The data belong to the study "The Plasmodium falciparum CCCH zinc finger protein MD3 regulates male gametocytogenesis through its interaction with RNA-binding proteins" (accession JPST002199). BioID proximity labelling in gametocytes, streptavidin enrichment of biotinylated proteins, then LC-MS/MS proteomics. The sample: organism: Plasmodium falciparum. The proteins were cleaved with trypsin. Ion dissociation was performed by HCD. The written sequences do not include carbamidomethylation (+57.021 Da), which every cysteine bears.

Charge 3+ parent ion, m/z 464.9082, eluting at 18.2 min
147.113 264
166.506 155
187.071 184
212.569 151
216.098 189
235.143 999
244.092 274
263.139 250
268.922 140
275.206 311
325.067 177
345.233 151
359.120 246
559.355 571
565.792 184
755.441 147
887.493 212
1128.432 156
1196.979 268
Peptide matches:
1. YVNEDNVGNLKK, probable
Modifications: none
Molecular formula: C60H97N17O21
Calculated monoisotopic mass: 1391.7045 Da
Precursor error: -1.2 ppm
Explained intensity: 73%
Bonds covered: 5 of 11
Measured neutral mass: 1391.703 Da
Order not shown by the fragments: Y1-V2, N3-E4, D5-V7, G8-L10
Fragment assignments:
y1: 147.11
int(NE-28): 216.10
a2: 235.14
int(NE): 244.09
b2: 263.14
y2: 275.21
int(NED): 359.12
y5: 559.36
y10^2: 565.79
y7-17: 755.44
y8: 887.49